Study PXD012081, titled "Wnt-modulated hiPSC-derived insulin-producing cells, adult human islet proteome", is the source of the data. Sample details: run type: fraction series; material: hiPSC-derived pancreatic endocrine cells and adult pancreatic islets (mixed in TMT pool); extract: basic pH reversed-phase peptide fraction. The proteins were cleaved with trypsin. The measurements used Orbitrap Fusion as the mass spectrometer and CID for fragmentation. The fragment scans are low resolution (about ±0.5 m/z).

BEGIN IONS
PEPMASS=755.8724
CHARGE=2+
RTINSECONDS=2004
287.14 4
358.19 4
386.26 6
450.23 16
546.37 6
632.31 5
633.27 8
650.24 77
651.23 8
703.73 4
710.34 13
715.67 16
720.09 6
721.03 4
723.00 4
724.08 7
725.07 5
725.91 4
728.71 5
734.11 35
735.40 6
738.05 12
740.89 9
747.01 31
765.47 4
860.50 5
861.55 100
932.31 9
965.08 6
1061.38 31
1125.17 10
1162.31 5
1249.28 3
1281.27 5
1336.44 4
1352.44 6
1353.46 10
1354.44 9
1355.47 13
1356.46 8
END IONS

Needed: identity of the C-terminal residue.
Arginine, R.

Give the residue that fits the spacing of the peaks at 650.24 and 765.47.
Difference 115.23, in line with aspartate (D) (residue mass 115.03).

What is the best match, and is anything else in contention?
{"[TMT6plex]-GVC[Carbamidomethyl]SLDAETSSR": "99%"}

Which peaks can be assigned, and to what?
287.14  b1
358.19  a2
386.26  b2
450.23  y4
546.37  b3
632.31  y6-H2O
633.27  b4
650.24  y6
651.23  y6 isotope
747.01  parent-H2O 2+
765.47  y7
860.50  y8-H2O
861.55  b6
932.31  b7
1061.38  b8
1125.17  y10
1162.31  b9
1336.44  b11

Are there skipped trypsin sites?
No site was missed.

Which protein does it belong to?
Semaphorin-4G (SEMA4G, Q9NTN9), residues 304 to 315.

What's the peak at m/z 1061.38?
At m/z 1061.38: b8, corresponding to the first 8 residues (GVCSLDAE), charge 1+.

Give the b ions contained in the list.
b1, b2, b3, b4, b6, b7, b8, b9 and b11.